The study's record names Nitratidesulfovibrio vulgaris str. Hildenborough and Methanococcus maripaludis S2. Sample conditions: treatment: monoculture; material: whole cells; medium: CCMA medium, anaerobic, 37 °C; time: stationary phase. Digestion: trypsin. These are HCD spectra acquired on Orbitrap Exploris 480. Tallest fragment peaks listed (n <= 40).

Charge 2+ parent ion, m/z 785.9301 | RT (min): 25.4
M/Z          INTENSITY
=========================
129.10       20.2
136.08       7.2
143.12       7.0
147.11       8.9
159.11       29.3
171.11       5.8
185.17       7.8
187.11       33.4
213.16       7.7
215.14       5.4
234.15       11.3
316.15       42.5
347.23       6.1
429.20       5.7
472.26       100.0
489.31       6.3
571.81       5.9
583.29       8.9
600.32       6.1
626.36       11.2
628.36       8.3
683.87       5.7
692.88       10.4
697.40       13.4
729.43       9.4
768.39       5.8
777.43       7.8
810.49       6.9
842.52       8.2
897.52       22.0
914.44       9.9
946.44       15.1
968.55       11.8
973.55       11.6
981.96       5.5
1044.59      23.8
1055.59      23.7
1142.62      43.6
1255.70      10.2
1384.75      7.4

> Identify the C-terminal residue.
Lysine, K.

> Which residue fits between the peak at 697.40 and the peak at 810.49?
Difference 113.09, in line with leucine or isoleucine (L/I) (residue mass 113.08).

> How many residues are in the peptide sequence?
A total of 16 residues.

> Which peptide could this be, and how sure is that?
1. SVELSSASLAHAALSK [high]

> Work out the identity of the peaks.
{"y1 +K": 147.11, "y2 +S": 234.15, "y3 +L": 347.23, "y5 +AA": 489.31, "y6 +H": 626.36, "y7 +A": 697.40, "y8 +L": 810.49, "y9 +S": 897.52, "y10 +A": 968.55, "y11 +S": 1055.59, "y12 +S": 1142.62, "y12^2": 571.81, "y13 +L": 1255.70, "y13^2": 628.36, "y14 +E": 1384.75, "y14^2": 692.88, "b2 +SV": 187.11, "b3 +E": 316.15, "y1-H2O": 129.10, "y14-H2O^2": 683.87, "a2": 159.11}